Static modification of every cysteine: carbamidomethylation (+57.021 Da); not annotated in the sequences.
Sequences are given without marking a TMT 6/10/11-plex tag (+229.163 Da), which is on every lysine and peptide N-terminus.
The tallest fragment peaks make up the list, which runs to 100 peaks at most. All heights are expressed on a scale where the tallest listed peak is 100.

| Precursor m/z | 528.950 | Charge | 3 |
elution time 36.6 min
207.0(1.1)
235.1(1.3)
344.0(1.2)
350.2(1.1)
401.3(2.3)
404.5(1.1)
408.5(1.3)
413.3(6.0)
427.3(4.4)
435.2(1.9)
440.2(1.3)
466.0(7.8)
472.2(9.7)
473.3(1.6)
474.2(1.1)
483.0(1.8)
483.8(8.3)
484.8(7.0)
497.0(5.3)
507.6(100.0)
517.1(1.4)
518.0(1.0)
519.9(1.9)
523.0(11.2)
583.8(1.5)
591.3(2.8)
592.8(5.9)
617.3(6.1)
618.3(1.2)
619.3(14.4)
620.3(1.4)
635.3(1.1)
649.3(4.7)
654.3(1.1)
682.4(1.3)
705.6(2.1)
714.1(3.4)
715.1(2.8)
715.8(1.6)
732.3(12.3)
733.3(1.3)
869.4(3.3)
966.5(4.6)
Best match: NQFPHDSEIIR
Probability correct: 99%
Mods: only the fixed ones
Molecular formula: C67[13C]4H110N19[15N]O21
Monoisotopic mass: 1583.8259 Da
Share of listed intensity explained: 38%
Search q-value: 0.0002
Protein match: Zinc fingers and homeoboxes protein 1 (ZHX1, Q9UKY1)
Taxon: Homo sapiens
Residues whose order the peaks leave open: N1-Q2, S7-E8, I10-R11
Peak identities: y3 = 401.3, y5 = 617.3, y6 = 732.3, y7 = 869.4, y8 = 966.5, y8^2+ = 483.8, b2 = 472.2, b3 = 619.3, b5^2+ = 427.3, b8^2+ = 592.8, b9^2+ = 649.3, a3 = 591.3, precursor-H2O^3+ = 523.0, b2 M+1 = 473.3, y5 M+1 = 618.3, b3 M+1 = 620.3, y6 M+1 = 733.3

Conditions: The sample was obtained from Homo sapiens. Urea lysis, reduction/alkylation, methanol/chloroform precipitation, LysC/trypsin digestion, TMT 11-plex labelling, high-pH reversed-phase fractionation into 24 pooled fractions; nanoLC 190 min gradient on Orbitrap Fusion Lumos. Sample details: run type: fraction series; strain: Jurkat; material: cells; health: T-cell acute lymphoblastic leukemia cell line; time: 4 hours; tmt channels: vehicle (DMSO) x3, ALV1 1 µM, ALV2 1 µM; fraction: 5. The peptides come from proteins digested with trypsin. The fragmentation method was CID, and the measurements were made on Orbitrap Fusion Lumos. Fragment m/z values are accurate only to about 0.5.